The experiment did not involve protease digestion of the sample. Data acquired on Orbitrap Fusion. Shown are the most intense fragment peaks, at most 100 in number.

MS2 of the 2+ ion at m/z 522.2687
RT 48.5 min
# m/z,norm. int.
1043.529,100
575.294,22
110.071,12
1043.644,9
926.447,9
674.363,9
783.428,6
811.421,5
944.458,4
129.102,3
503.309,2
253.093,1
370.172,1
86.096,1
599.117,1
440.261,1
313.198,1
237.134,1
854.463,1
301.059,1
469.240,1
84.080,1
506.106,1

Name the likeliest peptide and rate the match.
* GVRFDVHDV	confident

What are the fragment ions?
- 110.071: imm(H)
- 129.102: a2
- 313.198: b3
- 370.172: y3
- 469.240: y4
- 575.294: b5
- 674.363: b6
- 783.428: a7
- 811.421: b7
- 926.447: b8
- 1043.529: precursor

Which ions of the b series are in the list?
b3, b5, b6, b7 and b8.